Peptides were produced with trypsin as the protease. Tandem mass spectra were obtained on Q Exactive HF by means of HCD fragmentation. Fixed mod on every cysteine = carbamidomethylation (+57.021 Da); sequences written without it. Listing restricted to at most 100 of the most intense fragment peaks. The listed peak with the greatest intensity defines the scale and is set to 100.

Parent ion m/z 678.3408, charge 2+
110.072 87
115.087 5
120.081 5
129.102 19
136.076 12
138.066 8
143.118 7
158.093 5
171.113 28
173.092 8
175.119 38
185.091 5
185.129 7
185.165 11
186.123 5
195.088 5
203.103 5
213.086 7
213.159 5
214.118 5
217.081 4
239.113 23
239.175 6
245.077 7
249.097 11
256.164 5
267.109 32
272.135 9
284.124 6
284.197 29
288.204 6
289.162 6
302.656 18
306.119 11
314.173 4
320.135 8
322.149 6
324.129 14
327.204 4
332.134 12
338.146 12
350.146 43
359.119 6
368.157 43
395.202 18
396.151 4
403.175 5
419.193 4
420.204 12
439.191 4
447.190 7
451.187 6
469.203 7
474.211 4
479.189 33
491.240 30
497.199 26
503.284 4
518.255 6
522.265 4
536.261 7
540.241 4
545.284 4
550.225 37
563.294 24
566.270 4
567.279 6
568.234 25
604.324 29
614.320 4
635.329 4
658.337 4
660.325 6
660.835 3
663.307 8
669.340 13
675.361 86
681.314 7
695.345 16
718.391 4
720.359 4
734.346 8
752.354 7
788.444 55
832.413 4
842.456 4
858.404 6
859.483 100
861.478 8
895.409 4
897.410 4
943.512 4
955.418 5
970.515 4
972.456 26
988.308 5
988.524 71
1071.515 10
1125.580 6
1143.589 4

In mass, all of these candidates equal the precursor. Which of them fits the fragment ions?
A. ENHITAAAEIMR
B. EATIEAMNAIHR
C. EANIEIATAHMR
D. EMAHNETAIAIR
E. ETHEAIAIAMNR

ETHEAIAIAMNR, choice E. b and y ions matched: 1 for A, 1 for B, 1 for C, 3 for D and 16 for E.

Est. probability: 0.99
Interpreted peaks: 110.07 (immonium H) | 158.09 (y1-NH3) | 175.12 (y1) | 185.13 (int. AI) | 203.10 (a2) | 213.09 (b2-H2O) | 239.11 (int. TH) | 249.10 (int. HE-H2O) | 256.16 (int. AIA) | 267.11 (int. HE) | 272.14 (y2-NH3) | 289.16 (y2) | 314.17 (int. EAI) | 320.14 (int. HEA-H2O) | 338.15 (int. HEA) | 350.15 (b3-H2O) | 368.16 (b3) | 403.18 (y3-NH3) | 420.20 (y3) | 439.19 (int. THEA) | 469.20 (a4) | 474.21 (y4-NH3) | 479.19 (b4-H2O) | 491.24 (y4) | 497.20 (b4) | 540.24 (a5) | 550.23 (b5-H2O) | 563.29 (y10 2+) | 568.23 (b5) | 604.32 (y5) | 658.34 (y6-NH3) | 663.31 (b6-H2O) | 669.34 (p-H2O 2+) | 675.36 (y6) | 681.31 (b6) | 734.35 (b7-H2O) | 752.35 (b7) | 788.44 (y7) | 842.46 (y8-NH3) | 859.48 (y8) | 970.52 (y9-H2O) | 988.52 (y9) | 1125.58 (y10)